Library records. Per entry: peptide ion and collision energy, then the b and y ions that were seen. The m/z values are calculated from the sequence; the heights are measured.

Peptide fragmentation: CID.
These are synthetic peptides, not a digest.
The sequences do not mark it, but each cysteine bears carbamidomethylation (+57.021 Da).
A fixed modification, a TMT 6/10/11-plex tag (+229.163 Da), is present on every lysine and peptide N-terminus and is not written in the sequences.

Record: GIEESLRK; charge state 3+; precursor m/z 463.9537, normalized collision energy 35
(266.692;1.0) [y2(2+)]
(287.192;2.0) [b1]
(323.234;4.0) [y3(2+)]
(366.750;94.0) [y4(2+)]
(376.276;28.0) [y1]
(400.276;8.0) [b2]
(431.271;100.0) [y5(2+)]
(495.793;1.0) [y6(2+)]
(507.793;10.0) [b7(2+)]
(529.318;50.0) [b3]
(552.335;4.0) [y7(2+)]
(658.361;46.0) [b4]
(745.393;12.0) [b5]
(858.477;3.0) [b6]

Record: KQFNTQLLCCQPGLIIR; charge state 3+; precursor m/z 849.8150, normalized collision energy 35
(288.203;3.0) [y2]
(358.247;2.0) [b2(2+)]
(401.287;7.0) [y3]
(431.781;7.0) [b3(2+)]
(488.803;17.0) [b4(2+)]
(514.371;2.0) [y4]
(539.326;16.0) [b5(2+)]
(558.786;4.0) [y9(2+)]
(571.393;5.0) [y5]
(587.428;9.0) [b1]
(603.356;100.0) [b6(2+)]
(615.328;4.0) [y10(2+)]
(659.898;73.0) [b7(2+)]
(668.445;64.0) [y6]
(671.870;4.0) [y11(2+)]
(715.487;5.0) [b2]
(716.440;85.0) [b8(2+)]
(786.423;10.0) [y13(2+)]
(796.504;68.0) [y7]
(862.555;11.0) [b3]
(876.471;14.0) [b10(2+)]
(916.979;4.0) [y15(2+)]
(940.500;59.0) [b11(2+)]
(956.535;30.0) [y8]
(976.598;9.0) [b4]
(981.008;9.0) [y16(2+)]
(989.026;3.0) [b12(2+)]
(1017.537;11.0) [b13(2+)]
(1074.079;18.0) [b14(2+)]
(1077.646;4.0) [b5]
(1116.565;52.0) [y9]
(1130.621;13.0) [b15(2+)]
(1187.163;27.0) [b16(2+)]
(1205.704;6.0) [b6]
(1229.649;42.0) [y10]
(1318.788;6.0) [b7]
(1342.733;16.0) [y11]
(1431.872;7.0) [b8]
(1470.792;4.0) [y12]
(1571.840;1.0) [y13]
(1685.883;1.0) [y14]

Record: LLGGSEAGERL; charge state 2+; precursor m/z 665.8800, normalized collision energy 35
(288.203;18.0) [y2]
(343.254;66.0) [b1]
(456.338;41.0) [b2]
(474.267;7.0) [y4]
(513.360;14.0) [b3]
(545.304;86.0) [y5]
(570.381;24.0) [b4]
(600.333;77.0) [b10(2+)]
(674.347;2.0) [y6]
(761.379;9.0) [y7]
(786.456;99.0) [b6]
(818.400;21.0) [y8]
(857.493;46.0) [b7]
(875.422;93.0) [y9]
(914.514;22.0) [b8]
(988.506;100.0) [y10]
(1043.557;58.0) [b9]

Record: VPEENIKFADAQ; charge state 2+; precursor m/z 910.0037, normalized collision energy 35
(329.239;15.0) [b1]
(555.334;3.0) [b3]
(634.884;5.0) [b7(2+)]
(684.377;3.0) [b4]
(708.419;6.0) [b8(2+)]
(743.937;9.0) [b9(2+)]
(745.888;8.0) [y11(2+)]
(798.419;3.0) [b5]
(801.451;100.0) [b10(2+)]
(836.969;14.0) [b11(2+)]
(1021.588;1.0) [y7]
(1135.631;3.0) [y8]
(1264.673;3.0) [y9]
(1268.761;1.0) [b7]
(1490.769;36.0) [y11]

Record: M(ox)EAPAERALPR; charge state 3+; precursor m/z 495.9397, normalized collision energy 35
(175.119;7.0) [y1]
(272.172;13.0) [y2]
(306.701;74.0) [y5(2+)]
(371.222;4.0) [y6(2+)]
(377.206;9.0) [b1]
(385.256;8.0) [y3]
(406.741;5.0) [y7(2+)]
(455.267;20.0) [y8(2+)]
(456.293;22.0) [y4]
(490.785;100.0) [y9(2+)]
(506.248;52.0) [b2]
(515.763;13.0) [b7(2+)]
(551.282;6.0) [b8(2+)]
(555.307;18.0) [y10(2+)]
(577.285;26.0) [b3]
(607.824;44.0) [b9(2+)]
(612.394;2.0) [y5]
(656.350;19.0) [b10(2+)]
(745.375;6.0) [b5]
(874.418;13.0) [b6]

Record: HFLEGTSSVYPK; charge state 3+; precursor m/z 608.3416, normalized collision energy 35
(237.168;3.2) [y2(2+)]
(318.700;6.5) [y3(2+)]
(376.276;7.5) [y1]
(457.750;4.3) [b6(2+)]
(473.328;65.6) [y2]
(501.266;5.4) [b7(2+)]
(505.790;2.1) [y7(2+)]
(534.300;2.1) [y8(2+)]
(544.782;8.6) [b8(2+)]
(594.317;23.7) [b9(2+)]
(598.822;8.6) [y9(2+)]
(636.392;48.4) [y3]
(675.848;100.0) [b10(2+)]
(724.375;2.1) [b11(2+)]
(728.898;2.1) [y11(2+)]
(735.460;5.4) [y4]
(756.424;2.1) [b4]
(1001.525;1.1) [b7]
(1187.626;3.2) [b9]

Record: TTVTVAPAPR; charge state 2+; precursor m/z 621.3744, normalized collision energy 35
(175.119;4.0) [y1]
(256.153;2.0) [y5(2+)]
(272.172;8.0) [y2]
(305.687;3.0) [y6(2+)]
(331.218;21.0) [b1]
(343.209;3.0) [y3]
(405.745;2.0) [y8(2+)]
(432.266;23.0) [b2]
(440.262;29.0) [y4]
(511.299;29.0) [y5]
(531.334;43.0) [b3]
(610.367;22.0) [y6]
(632.382;26.0) [b4]
(711.415;51.0) [y7]
(731.450;43.0) [b5]
(802.487;100.0) [b6]
(810.483;33.0) [y8]
(899.540;6.0) [b7]
(911.531;67.0) [y9]
(970.577;47.0) [b8]
(1067.630;14.0) [b9]

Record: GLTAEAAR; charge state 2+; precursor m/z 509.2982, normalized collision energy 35
(175.119;24.0) [y1]
(246.156;2.0) [y2]
(259.140;2.0) [y5(2+)]
(287.192;7.0) [b1]
(317.193;72.0) [y3]
(400.276;13.0) [b2]
(446.236;3.0) [y4]
(501.323;19.0) [b3]
(517.273;5.0) [y5]
(572.361;16.0) [b4]
(618.321;13.0) [y6]
(701.403;100.0) [b5]
(731.405;6.0) [y7]
(772.440;41.0) [b6]
(843.477;39.0) [b7]

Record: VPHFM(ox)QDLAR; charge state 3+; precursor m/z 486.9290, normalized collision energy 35
(175.119;10.5) [y1]
(282.179;73.7) [b3(2+)]
(301.666;5.3) [y5(2+)]
(329.239;31.6) [b1]
(355.713;31.6) [b4(2+)]
(359.240;52.6) [y3]
(375.184;10.5) [y6(2+)]
(426.291;21.1) [b2]
(429.231;42.1) [b5(2+)]
(448.718;36.8) [y7(2+)]
(474.267;21.1) [y4]
(550.773;79.0) [b7(2+)]
(563.350;100.0) [b3]
(565.774;15.8) [y9(2+)]
(602.326;47.4) [y5]
(607.315;15.8) [b8(2+)]
(642.834;21.1) [b9(2+)]
(749.361;21.1) [y6]
(896.429;5.3) [y7]

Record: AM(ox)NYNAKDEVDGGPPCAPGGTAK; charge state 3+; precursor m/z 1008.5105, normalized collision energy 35
(376.276;7.7) [y1]
(548.361;1.9) [y3]
(562.286;1.9) [b3]
(592.818;15.4) [y10(2+)]
(605.382;1.9) [y4]
(649.840;3.8) [y12(2+)]
(662.403;3.8) [y5]
(691.861;25.0) [b8(2+)]
(756.888;5.8) [y14(2+)]
(759.456;50.0) [y6]
(805.916;7.7) [b10(2+)]
(830.493;11.5) [y7]
(839.392;1.9) [b5]
(863.430;100.0) [b11(2+)]
(891.940;7.7) [b12(2+)]
(920.451;25.0) [b13(2+)]
(968.977;3.8) [b14(2+)]
(990.524;11.5) [y8]
(1057.551;3.8) [y17(2+)]
(1087.577;15.4) [y9]
(1093.070;1.9) [y18(2+)]
(1097.519;9.6) [b16(2+)]
(1133.038;17.3) [b17(2+)]
(1150.091;1.9) [y19(2+)]
(1184.630;17.3) [y10]
(1210.075;3.8) [b19(2+)]
(1231.623;3.8) [y20(2+)]
(1238.585;1.9) [b20(2+)]
(1241.651;5.8) [y11]
(1289.109;3.8) [b21(2+)]
(1298.672;65.4) [y12]
(1324.628;3.8) [b22(2+)]
(1382.714;1.9) [b8]
(1413.699;3.8) [y13]
(1512.768;1.9) [y14]
(1641.810;7.7) [y15]
(1725.852;1.9) [b11]
(1839.895;3.8) [b13]

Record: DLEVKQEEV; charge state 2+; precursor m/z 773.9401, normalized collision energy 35
(345.197;23.9) [b1]
(458.281;10.4) [b2]
(522.329;22.4) [b5(2+)]
(586.358;40.3) [b6(2+)]
(587.324;38.8) [b3]
(650.879;82.1) [b7(2+)]
(686.392;16.4) [b4]
(715.401;100.0) [b8(2+)]
(861.488;23.9) [y5]
(960.556;34.3) [y6]
(1043.650;6.0) [b5]
(1089.599;13.4) [y7]
(1202.683;23.9) [y8]
(1300.751;3.0) [b7]